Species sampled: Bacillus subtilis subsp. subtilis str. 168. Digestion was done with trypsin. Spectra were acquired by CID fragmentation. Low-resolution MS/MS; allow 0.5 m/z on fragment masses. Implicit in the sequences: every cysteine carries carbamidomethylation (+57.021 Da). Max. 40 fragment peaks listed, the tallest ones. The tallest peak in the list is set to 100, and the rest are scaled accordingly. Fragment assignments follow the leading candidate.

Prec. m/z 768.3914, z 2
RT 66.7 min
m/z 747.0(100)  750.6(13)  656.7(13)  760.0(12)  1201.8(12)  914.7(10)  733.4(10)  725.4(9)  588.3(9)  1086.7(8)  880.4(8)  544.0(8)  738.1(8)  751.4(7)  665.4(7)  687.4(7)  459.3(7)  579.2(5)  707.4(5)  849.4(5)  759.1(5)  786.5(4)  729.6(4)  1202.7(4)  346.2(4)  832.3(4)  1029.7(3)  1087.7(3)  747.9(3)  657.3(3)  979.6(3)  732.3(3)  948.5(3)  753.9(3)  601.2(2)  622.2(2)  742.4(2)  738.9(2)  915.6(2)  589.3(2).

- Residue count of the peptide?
  The peptide is 13 residues long.

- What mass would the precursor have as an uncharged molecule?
  (m/z − 1.00728) × 2 = 1534.768 Da.

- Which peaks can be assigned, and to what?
  346.2 y3 +AKK, 459.3 y4 +I, 588.3 y5 +E, 687.4 y6 +V, 786.5 y7 +V, 914.7 y8 +Q, 1029.7 y9 +D, 1086.7 y10 +G, 544.0 y10(2+), 1201.8 y11 +D, 665.4 y12(2+) +Q, 622.2 b5, 849.4 b7 +QV, 948.5 b8 +V, 656.7 y12-18(2+), 732.3 b6-18, 733.4 b6-17, 832.3 b7-17, 589.3 y5 13C, 915.6 y8 13C, 1087.7 y10 13C, 1202.7 y11 13C

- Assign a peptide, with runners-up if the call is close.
  * (carb)-YQDGDQVVEIAKK, probability 0.90

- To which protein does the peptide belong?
  Uncharacterized protein YqjE (yqjE, P54542), residues 291 to 303.